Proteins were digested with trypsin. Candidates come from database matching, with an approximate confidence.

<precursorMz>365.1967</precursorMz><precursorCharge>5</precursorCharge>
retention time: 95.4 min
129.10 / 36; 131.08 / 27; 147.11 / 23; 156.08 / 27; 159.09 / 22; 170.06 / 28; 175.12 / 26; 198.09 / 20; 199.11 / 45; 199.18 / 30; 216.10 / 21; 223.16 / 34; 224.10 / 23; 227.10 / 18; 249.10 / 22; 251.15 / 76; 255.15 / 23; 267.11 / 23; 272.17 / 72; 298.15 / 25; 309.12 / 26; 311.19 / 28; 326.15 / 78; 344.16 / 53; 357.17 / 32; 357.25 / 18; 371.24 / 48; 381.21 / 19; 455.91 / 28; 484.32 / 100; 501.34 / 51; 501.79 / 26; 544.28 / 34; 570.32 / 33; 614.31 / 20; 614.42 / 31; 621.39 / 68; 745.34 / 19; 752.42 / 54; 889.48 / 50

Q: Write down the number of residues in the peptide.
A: Number of residues: 17.

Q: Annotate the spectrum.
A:
131.08 → a2+
175.12 → y1+
198.09 → b3-H2O+
199.11 → int(PE-CO)
216.10 → b3+
223.16 → int(HL-CO)
227.10 → int(PE)
249.10 → int(EH-H2O)
251.15 → int(HL)
255.15 → y2-NH3+
267.11 → int(EH)
272.17 → y2+
311.19 → y5++
326.15 → b5-H2O+
344.16 → b5+
371.24 → y3+
455.91 → y11+++
484.32 → y4+
501.79 → y8++
570.32 → y9++
614.31 → int(PEHLH)
621.39 → y5+
745.34 → int(PEHLHM)
752.42 → y6+
889.48 → y7+

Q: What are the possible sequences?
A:
  SAGAGIPEHLHMHLVPR (near certain, 99%)

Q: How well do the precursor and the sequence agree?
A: The expected m/z is 365.1966, making the error +0.2 ppm.

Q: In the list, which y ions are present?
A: y1, y2, y3, y4, y5, y6, y7, y8, y9 and y11.